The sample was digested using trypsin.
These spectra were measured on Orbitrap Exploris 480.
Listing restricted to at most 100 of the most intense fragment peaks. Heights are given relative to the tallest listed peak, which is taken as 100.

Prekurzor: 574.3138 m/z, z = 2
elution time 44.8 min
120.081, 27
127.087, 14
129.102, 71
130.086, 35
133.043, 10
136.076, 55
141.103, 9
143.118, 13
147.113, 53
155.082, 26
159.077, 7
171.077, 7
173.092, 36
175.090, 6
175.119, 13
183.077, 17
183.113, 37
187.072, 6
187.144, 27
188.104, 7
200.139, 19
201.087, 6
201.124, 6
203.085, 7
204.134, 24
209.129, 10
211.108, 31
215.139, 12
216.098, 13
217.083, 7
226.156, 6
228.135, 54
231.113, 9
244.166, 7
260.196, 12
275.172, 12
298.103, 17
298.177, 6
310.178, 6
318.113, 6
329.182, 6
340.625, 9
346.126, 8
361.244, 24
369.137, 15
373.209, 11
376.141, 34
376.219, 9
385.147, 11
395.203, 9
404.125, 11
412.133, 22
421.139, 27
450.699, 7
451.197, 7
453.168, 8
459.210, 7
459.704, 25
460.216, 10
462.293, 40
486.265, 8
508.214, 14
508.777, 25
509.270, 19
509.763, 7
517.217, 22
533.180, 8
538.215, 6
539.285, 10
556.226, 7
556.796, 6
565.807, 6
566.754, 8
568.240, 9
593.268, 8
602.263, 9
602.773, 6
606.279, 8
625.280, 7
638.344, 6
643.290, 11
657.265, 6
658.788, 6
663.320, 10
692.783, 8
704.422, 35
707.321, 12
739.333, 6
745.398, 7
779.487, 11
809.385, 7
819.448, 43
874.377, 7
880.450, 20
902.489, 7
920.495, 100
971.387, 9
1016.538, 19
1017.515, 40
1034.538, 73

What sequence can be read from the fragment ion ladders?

Since the precursor at m/z 574.3138 has charge 2+, its neutral mass is 1146.613 Da.

y ions, from the C-terminus, starting at water plus a proton (19.018):
y1 147.113: +128.095 = K
y2 260.196: +113.083 = L/I
y3 361.244: +101.048 = T
y4 462.293: +101.049 = T
y6 704.422: +242.129 = a gap consistent with E + L/I, or K + N
y7 819.448: +115.026 = D
y8 920.495: +101.047 = T
y9 1034.538: +114.043 = N
Difference between MH+ and the last y ion: 113.08 = L/I

b series, N-terminal end first, starting from the mass of a proton (1.007):
b2 228.135: +227.128 = a gap consistent with A + R, or L/I + N, or Q + V
b3 329.182: +101.047 = T

So far the sequence reads LNTD[gap 242.129]TTLK, with masses in place of the unread parts. I and L are not distinguished.

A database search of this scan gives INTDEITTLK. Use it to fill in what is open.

- EI: calculated 242.127, observed 242.129
Whole peptide: calculated 1146.613 Da, measured 1146.613.

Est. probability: 99%
Matched peaks:
147.113 y1
260.196 y2
361.244 y3
462.293 y4
704.422 y6
819.448 y7
920.495 y8
1034.538 y9
228.135 b2
329.182 b3
129.102 y1-H2O
130.086 y1-NH3
902.489 y8-H2O
1017.515 y9-NH3
211.108 b2-NH3
556.226 b5-NH3
200.139 a2
565.807 p-NH3 2+
346.126 internal TDE
459.210 internal TDEI